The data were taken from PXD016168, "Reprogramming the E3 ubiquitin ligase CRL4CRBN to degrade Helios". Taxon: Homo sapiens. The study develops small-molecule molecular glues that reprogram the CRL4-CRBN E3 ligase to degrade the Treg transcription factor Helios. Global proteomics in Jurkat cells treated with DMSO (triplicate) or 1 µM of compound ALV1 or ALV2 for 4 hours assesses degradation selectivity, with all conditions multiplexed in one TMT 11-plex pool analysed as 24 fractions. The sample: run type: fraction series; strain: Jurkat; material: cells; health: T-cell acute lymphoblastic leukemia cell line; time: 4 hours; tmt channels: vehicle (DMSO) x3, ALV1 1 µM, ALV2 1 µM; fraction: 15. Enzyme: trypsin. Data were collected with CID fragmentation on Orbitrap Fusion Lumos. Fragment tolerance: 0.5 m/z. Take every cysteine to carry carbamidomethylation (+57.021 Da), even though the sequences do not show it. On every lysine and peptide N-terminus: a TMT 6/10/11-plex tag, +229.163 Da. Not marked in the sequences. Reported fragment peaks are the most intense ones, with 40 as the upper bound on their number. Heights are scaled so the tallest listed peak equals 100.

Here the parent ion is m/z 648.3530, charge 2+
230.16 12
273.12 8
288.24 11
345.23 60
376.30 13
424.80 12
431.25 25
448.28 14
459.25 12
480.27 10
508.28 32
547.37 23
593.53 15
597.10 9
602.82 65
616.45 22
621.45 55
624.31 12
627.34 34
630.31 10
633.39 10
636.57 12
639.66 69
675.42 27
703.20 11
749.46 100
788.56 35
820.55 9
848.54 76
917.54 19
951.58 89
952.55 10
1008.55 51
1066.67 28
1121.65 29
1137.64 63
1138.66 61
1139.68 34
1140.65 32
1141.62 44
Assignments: 288.24 y2; 448.28 y3; 547.37 y4; 675.42 y5; 788.56 y6; 951.58 y7; 345.23 b1; 508.28 b2; 621.45 b3; 749.46 b4; 848.54 b5; 1008.55 b6; 1121.65 b7; 431.25 y3-NH3; 480.27 a2; 593.53 a3; 820.55 a5; 639.66 precursor-H2O^2; 952.55 y7 iso1
Match: DYLQVCLR
P(correct): 99%
Formula: C54[13C]4H95N14[15N]O16S
Precursor error: +0.6 ppm
Share of listed intensity explained: 59%
Bonds covered: 7 of 7
Residues the ladder does not order: none